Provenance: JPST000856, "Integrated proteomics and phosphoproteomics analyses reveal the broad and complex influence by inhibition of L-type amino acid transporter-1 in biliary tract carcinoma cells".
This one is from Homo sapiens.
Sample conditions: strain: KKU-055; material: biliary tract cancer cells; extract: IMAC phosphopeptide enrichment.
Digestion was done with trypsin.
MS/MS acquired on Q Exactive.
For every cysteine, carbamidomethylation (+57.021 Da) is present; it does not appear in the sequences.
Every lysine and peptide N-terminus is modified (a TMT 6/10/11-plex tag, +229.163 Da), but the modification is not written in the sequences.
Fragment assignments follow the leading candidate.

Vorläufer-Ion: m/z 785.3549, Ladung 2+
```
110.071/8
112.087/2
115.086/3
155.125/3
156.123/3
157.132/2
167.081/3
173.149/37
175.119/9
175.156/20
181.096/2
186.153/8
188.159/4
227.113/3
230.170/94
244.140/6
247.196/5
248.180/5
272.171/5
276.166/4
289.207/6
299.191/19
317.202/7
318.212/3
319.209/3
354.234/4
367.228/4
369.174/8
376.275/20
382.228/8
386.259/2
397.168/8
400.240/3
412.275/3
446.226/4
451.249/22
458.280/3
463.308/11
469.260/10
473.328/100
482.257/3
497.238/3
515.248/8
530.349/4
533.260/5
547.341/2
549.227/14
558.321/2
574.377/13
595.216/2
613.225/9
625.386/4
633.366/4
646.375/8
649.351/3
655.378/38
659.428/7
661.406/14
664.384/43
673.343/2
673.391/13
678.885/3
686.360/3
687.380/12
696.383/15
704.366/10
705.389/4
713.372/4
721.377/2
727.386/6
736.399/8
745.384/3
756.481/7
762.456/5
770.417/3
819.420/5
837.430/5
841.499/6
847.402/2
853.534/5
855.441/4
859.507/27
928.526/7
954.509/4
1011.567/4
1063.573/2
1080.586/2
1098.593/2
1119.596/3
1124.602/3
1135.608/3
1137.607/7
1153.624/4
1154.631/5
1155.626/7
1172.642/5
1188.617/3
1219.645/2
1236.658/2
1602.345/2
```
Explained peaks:
m/z 230.170: intact tag
m/z 369.174: a1+
m/z 376.275: y1+
m/z 397.168: b1+
m/z 446.226: b2-H3PO4+
m/z 473.328: y2+
m/z 574.377: y3+
m/z 613.225: b3-H3PO4+
m/z 661.406: y4+
m/z 762.456: y5+
m/z 841.499: y6-H2O+
m/z 859.507: y6+
m/z 928.526: y7-H3PO4+
ID: S[Phospho]M[Oxidation]S[Phospho]PTSTPK
Est. probability: 99%
Calculated monoisotopic mass: 1568.6964 Da; Cleavages seen: 7 of 8; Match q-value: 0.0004; Source protein: Pre-mRNA cleavage complex 2 protein Pcf11 (PCF11, O94913); Residues: 509-517